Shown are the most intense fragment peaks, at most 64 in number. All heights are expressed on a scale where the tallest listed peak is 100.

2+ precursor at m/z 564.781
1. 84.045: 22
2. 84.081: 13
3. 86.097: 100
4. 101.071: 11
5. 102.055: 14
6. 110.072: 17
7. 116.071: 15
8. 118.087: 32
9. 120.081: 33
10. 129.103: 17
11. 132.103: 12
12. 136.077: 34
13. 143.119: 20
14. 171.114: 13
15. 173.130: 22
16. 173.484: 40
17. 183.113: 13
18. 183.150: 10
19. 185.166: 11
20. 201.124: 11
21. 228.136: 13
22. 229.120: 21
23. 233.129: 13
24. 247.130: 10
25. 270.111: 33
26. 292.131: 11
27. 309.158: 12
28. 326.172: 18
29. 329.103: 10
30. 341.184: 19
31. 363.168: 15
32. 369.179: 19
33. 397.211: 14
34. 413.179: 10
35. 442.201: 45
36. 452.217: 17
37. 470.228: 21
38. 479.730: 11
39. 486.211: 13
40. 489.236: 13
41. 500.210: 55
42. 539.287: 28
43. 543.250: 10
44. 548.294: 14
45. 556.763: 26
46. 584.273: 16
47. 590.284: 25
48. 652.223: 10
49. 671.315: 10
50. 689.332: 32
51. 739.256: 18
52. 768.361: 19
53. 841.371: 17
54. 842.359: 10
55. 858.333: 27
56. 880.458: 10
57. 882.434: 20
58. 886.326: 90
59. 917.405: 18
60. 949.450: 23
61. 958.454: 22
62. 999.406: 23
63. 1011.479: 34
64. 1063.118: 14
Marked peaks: 84.045 (Imm-E-18); 86.097 (Imm-L/I); 101.071 (Imm-Q); 102.055 (Imm-E); 118.087 (y1); 143.119 (a2); 171.114 (b2); 229.120 (y2-18); 247.130 (y2); 270.111 (internal-PGD); 369.179 (internal-PGDV); 470.228 (internal-PGDVT); 489.236 (y4); 539.287 (b6); 584.273 (internal-PGDVTN); 590.284 (y5); 882.434 (b9); 958.454 (y9); 1011.479 (b10)
Top candidate: GLPGDVTNQEV
Estimated probability: 0.99
Alternatives: none close
Chemical formula: C47H77N13O19
Cleavages seen: 5 of 10
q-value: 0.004
Source protein: Ribonucleoprotein PTB-binding 1 (RAVER1, Q8IY67)
Residues: 65-75
Protein's organism: Homo sapiens
Measured neutral mass: 1127.547 Da

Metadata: Sample organism: Homo sapiens. Sample conditions: run type: fraction series; strain: SK-N-MC expressing HLA-A*02:01; material: cells; health: Ewing sarcoma; treatment: untreated; extract: HLA class I peptides (bb7.2 immunoprecipitation); fraction: 5. The experiment did not involve protease digestion of the sample. These spectra were measured on Orbitrap Fusion.